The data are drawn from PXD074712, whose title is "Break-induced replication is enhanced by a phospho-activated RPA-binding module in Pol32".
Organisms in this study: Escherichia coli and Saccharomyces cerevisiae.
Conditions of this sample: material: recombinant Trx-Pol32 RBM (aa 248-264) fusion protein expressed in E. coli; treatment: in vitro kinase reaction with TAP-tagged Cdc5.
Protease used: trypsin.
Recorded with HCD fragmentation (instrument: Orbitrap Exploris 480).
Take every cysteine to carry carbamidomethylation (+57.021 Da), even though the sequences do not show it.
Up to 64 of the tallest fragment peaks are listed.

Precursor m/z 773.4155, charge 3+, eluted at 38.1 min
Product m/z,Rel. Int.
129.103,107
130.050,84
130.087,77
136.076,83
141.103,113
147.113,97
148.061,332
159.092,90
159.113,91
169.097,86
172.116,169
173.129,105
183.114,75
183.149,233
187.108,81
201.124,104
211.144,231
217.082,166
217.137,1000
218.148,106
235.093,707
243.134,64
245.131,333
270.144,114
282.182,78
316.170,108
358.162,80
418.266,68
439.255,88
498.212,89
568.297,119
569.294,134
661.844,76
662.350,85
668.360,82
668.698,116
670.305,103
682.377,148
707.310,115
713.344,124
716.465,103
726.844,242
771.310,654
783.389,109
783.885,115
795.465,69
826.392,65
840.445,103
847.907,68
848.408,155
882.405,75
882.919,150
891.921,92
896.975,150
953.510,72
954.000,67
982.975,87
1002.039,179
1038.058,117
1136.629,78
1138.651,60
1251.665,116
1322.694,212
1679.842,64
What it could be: {"MIAPILDEIADEYQGKLTVAK": "very strong, 99%"}
Elemental formula: C104H172N24O33S | Theoretical neutral mass: 2317.2239 Da | Intensity explained: 39% | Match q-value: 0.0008 | Species: Escherichia coli | Observed mass: 2317.225 Da
Marked peaks: 129.10 = y1-H2O, 130.09 = y1-NH3, 136.08 = immonium Y, 147.11 = y1, 159.11 = y3++, 201.12 = y2-NH3, 217.14 = a2, 218.15 = y2, 245.13 = b2, 282.18 = int IAP, 316.17 = b3, 358.16 = int LDE, 418.27 = y4, 439.26 = int PILD, 568.30 = int PILDE, 668.36 = y18+++, 668.70 = y18+++ iso1, 716.47 = y7, 896.98 = y16++, 953.51 = y17++, 1002.04 = y18++, 1136.63 = y10, 1251.67 = y11, 1322.69 = y12, 1679.84 = y15